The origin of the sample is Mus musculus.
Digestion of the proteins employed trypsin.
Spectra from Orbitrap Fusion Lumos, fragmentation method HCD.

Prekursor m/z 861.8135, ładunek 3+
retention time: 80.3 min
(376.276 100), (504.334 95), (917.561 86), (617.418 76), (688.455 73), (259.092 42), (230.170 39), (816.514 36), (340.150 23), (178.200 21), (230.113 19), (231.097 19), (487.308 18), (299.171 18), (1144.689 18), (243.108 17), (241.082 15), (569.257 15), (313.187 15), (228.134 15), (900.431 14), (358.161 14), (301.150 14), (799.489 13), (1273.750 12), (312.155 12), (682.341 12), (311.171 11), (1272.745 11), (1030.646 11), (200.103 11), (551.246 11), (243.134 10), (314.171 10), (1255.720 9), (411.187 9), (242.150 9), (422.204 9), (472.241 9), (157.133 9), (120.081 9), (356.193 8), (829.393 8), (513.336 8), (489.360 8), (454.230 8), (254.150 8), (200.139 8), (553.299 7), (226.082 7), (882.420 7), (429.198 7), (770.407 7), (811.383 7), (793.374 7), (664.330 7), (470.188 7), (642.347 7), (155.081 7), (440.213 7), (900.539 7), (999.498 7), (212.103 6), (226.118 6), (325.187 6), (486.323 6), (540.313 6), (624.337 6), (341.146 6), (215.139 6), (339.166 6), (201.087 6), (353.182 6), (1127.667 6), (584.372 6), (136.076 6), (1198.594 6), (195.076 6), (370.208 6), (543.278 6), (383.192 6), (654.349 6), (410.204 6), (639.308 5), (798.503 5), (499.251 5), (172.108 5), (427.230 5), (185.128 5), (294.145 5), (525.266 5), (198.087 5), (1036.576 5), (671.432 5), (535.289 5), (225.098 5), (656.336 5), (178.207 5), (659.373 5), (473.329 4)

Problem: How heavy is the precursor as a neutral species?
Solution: 2582.419 Da, where the mass equals 3 times (m/z − 1.00728).

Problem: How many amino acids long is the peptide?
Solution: 22 residues in total.

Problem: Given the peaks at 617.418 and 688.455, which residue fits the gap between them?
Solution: Taking the difference yields 71.037, in agreement with alanine (A), residue mass 71.037.

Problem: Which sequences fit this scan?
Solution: EEVAGTLEAVQAIQNITQALQK[+229.1629], probability 0.99

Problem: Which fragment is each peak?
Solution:
376.28 → y1
504.33 → y2
917.56 → y6
617.42 → y3
688.46 → y4
259.09 → b2
230.17 → whole tag
816.51 → y5
340.15 → b3-H2O
230.11 → int(TQ)
231.10 → a2
487.31 → y2-NH3
299.17 → int(AVQ)
1144.69 → y8
243.11 → int(QN)
241.08 → b2-H2O
569.26 → b6-H2O
313.19 → int(QAI)
228.13 → int(VQ)
900.43 → b9
358.16 → b3
301.15 → int(TQA)
799.49 → y5-NH3
1273.75 → y9 13C
682.34 → b7-H2O
1272.75 → y9
1030.65 → y7
200.10 → int(QA)
243.13 → int(LE)
314.17 → int(LEA)
1255.72 → y9-NH3
411.19 → b4-H2O
242.15 → int(IQ)
157.13 → int(AI-CO)
356.19 → int(IQN)
829.39 → b8
200.14 → int(VQ-CO)
882.42 → b9-H2O
429.20 → b4
811.38 → b8-H2O
900.54 → y6-NH3
999.50 → b10
212.10 → int(TQ-H2O)
486.32 → y2-H2O
215.14 → int(TL)
201.09 → int(EA)
1127.67 → y8-NH3
1198.59 → b12
370.21 → int(AVQA)
172.11 → int(QA-CO)
427.23 → int(AIQN)
185.13 → int(AI)
671.43 → y4-NH3

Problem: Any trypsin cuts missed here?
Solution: No missed cleavages.

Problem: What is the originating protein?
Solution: F-BAR domain only protein 2 (Fcho2, Q3UQN2), residues 117 to 138.

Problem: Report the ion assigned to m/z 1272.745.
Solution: m/z 1272.745 is identified as y9, representing the last 9 residues (QNITQALQK), charge 1+.

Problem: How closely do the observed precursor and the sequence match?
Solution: Computed m/z 861.8112, giving +2.6 ppm error.